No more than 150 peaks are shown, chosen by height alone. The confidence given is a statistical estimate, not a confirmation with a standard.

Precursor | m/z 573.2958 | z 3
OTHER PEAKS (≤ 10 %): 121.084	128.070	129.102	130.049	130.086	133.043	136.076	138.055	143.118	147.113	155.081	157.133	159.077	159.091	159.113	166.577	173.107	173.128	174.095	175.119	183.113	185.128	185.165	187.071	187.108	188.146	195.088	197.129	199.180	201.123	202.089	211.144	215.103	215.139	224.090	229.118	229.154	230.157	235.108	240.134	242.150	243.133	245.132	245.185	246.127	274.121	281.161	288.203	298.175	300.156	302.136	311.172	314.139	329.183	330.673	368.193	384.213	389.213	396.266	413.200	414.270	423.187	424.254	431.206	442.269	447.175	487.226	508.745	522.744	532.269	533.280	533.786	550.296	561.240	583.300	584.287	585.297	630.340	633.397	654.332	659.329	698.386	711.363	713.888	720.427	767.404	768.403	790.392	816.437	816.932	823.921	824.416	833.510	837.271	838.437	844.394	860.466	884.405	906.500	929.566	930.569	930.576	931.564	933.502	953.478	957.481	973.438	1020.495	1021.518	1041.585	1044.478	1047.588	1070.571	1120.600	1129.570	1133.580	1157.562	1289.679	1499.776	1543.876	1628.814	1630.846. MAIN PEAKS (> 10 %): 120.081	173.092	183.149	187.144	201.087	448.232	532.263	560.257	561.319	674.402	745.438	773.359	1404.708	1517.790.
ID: AELDRLC(+57.02)DALIC(+57.02)IR 99%
Intensity explained: 58%
Protein match: glycine dehydrogenase (aminomethyl-transferring) (NEMVEDRAFT_v1g173380, A7SR35)
Protein positions: 466-479
Species: Nematostella vectensis
Measured neutral mass: 1716.866 Da
Residues whose order the peaks leave open: none
Ions assigned:
175.119: y1+
288.203: y2+
448.232: y3+
561.319: y4+
281.161: y4++
674.402: y5+
745.438: y6+
860.466: y7+
1020.495: y8+
1133.580: y9+
1289.679: y10+
1404.708: y11+
1517.790: y12+
823.921: y13++
201.087: b2+
585.297: b5+
698.386: b6+
973.438: b8+
487.226: b8++
1044.478: b9+
522.744: b9++
1157.562: b10+
431.206: y3-NH3+
1499.776: y12-H2O+
1628.814: y13-H2O+
173.092: a2+
1129.570: a10+
157.133: int. AL-CO
159.077: int. DA-CO
185.128: int. AL
187.071: int. DA
201.123: int. LD-CO
215.139: int. EL-CO
229.118: int. LD
243.133: int. EL
246.127: int. LC(+57.02)-CO
274.121: int. LC(+57.02)
300.156: int. DAL
133.043: immonium C(cam)
174.095: a2+ iso1
202.089: b2+ iso1
824.416: y13++ iso1

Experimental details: Sample organism: Nematostella vectensis. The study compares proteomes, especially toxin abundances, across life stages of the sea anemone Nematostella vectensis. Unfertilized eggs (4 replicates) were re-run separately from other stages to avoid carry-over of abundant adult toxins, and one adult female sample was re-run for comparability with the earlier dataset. Digestion enzyme: trypsin. Tandem mass spectra were obtained on Q Exactive. The software merged each recognised isotope cluster into one peak at charge 1.